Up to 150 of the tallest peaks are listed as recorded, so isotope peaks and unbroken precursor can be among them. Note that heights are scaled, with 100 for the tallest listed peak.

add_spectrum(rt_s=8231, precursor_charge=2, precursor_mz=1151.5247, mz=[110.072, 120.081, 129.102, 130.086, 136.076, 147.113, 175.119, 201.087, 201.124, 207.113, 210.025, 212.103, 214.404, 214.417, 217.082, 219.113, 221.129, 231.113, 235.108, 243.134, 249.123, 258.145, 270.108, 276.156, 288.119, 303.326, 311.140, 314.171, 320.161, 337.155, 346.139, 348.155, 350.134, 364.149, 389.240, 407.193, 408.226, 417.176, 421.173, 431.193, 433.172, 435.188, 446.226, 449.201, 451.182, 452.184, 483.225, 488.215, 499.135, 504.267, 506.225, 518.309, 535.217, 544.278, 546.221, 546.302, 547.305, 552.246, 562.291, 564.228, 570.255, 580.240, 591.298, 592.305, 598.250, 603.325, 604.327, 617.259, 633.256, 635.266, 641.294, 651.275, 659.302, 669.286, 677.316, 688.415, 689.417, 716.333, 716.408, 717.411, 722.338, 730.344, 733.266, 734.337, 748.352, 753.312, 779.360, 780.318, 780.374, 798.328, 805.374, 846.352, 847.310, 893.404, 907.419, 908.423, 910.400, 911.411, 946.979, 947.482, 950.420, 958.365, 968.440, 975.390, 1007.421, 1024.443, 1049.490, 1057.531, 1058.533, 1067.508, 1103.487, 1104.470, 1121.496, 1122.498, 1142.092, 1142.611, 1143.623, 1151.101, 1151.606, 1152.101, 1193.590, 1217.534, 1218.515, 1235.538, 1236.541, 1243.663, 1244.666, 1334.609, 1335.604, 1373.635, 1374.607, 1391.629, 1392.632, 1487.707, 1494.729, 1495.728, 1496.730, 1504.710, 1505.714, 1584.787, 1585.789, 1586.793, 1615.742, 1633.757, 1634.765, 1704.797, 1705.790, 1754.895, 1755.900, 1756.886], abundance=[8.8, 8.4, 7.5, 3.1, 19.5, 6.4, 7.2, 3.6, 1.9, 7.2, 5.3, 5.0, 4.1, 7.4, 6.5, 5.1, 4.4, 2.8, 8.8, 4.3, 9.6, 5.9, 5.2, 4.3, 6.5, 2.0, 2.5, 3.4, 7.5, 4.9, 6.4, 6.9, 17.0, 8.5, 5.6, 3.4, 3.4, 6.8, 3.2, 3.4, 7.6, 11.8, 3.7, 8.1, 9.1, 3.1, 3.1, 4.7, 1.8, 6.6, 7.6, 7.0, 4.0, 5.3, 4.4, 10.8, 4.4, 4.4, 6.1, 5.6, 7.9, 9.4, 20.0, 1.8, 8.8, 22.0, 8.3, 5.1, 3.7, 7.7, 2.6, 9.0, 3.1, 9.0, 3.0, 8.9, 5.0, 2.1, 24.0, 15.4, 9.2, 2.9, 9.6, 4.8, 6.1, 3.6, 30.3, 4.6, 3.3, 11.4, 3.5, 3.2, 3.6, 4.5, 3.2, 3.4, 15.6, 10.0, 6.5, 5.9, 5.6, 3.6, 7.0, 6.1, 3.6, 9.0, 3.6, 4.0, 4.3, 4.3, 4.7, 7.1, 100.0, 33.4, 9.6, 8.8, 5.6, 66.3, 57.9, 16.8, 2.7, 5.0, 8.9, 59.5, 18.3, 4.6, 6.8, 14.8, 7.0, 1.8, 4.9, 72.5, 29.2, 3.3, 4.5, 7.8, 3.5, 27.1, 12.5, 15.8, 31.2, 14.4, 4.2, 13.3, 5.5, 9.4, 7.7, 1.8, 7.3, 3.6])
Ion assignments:
m/z 147.113: y1
m/z 276.156: y2
m/z 389.240: y3
m/z 504.267: y4
m/z 591.298: y5
m/z 722.338: y6
m/z 779.360: y7
m/z 910.400: y8
m/z 1024.443: y9
m/z 1121.496: y10
m/z 1235.538: y11
m/z 1334.609: y12
m/z 1391.629: y13
m/z 1504.710: y14
m/z 1633.757: y15
m/z 1704.797: y16
m/z 235.108: b2
m/z 350.134: b3
m/z 451.182: b4
m/z 598.250: b5
m/z 669.286: b6
m/z 798.328: b7
m/z 968.440: b9
m/z 1067.508: b10
m/z 129.102: y1-H2O
m/z 130.086: y1-NH3
m/z 258.145: y2-H2O
m/z 1007.421: y9-NH3
m/z 1103.487: y10-H2O
m/z 1104.470: y10-NH3
m/z 552.246: y10-H2O^2
m/z 1217.534: y11-H2O
m/z 1218.515: y11-NH3
m/z 1615.742: y15-H2O
m/z 433.172: b4-H2O
m/z 580.240: b5-H2O
m/z 651.275: b6-H2O
m/z 780.318: b7-H2O
m/z 893.404: b8-H2O
m/z 950.420: b9-H2O
m/z 1049.490: b10-H2O
m/z 207.113: a2
m/z 570.255: a5
m/z 641.294: a6
m/z 201.087: int AT[+27.9949]
m/z 212.103: int NP
m/z 217.082: int DT
m/z 219.113: int FA
m/z 221.129: int TF-CO
m/z 231.113: int TF-H2O
m/z 243.134: int T[+27.9949]L
m/z 249.123: int TF
m/z 270.108: int ADT-H2O
m/z 288.119: int ADT
m/z 314.171: int AT[+27.9949]L
m/z 320.161: int TFA
m/z 346.139: int DTF-H2O
m/z 348.155: int FAT[+27.9949]
m/z 364.149: int DTF
m/z 435.188: int ADTF
m/z 449.201: int TFAT[+27.9949]
m/z 120.081: imm F
m/z 136.076: imm Y
m/z 452.184: b4 iso1
m/z 592.305: y5 iso1
m/z 911.411: y8 iso1
m/z 1122.498: y10 iso1
m/z 1236.541: y11 iso1
m/z 1335.604: y12 iso1
m/z 1392.632: y13 iso1
m/z 1505.714: y14 iso1
m/z 1634.765: y15 iso1
m/z 1705.790: y16 iso1
Candidate: YADTFAT[+27.9949]LGVNPNMGMSDLEK [0.65]; or YADTFT[+27.9949]ALGVNPNMGMSDLEK [0.10]
The peaks leave doubt about the order of one residue pair.
Precursor neutral mass: 2301.035 Da

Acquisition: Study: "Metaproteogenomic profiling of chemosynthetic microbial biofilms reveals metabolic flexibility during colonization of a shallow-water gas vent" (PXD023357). The sample: organism: microbial mat metagenome (Epsilon- and Gammaproteobacteria); material: filamentous microbial biofilm; setting: shallow-water marine gas vent, about 3 m depth; extract: total protein, Laemmli buffer and urea, in-gel trypsin digest; method: label-free nanoLC-MS/MS, C18, Q Exactive HF, data-dependent acquisition. Enzyme: trypsin.